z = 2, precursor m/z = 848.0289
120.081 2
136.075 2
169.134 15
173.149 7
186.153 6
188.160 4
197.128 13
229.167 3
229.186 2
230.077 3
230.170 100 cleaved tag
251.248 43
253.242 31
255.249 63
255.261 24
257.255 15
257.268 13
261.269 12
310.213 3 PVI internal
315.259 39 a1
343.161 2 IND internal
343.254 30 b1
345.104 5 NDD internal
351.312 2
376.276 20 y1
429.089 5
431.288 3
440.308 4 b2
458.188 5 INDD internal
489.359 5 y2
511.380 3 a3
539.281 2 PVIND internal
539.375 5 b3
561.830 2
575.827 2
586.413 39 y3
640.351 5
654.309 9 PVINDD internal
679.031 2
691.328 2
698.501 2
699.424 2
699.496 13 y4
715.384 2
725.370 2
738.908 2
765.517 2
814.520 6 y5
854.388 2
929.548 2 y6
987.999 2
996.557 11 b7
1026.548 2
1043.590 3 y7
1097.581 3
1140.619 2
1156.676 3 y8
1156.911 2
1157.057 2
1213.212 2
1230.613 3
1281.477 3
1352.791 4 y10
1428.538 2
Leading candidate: (+229.16)-IPVINDDLPLK(+229.16)
Confidence in the match: 99%
PTMs: a TMT 6/10/11-plex tag on the N-terminus and a TMT 6/10/11-plex tag on K11; Elemental formula: C73[13C]8H137N15[15N]2O21; Monoisotopic mass: 1694.0384 Da; Precursor mass error: +2.9 ppm; Explained intensity: 49%; Bond coverage: 10 of 10; Order not shown by the fragments: none

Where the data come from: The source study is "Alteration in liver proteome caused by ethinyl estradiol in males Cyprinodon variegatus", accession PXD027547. Biological source: Cyprinodon variegatus. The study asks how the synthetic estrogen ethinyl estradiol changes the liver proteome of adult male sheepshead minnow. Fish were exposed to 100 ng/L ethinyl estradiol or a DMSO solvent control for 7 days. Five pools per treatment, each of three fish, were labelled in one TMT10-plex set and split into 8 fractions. Digestion: trypsin. MS instrument: LTQ Orbitrap Elite.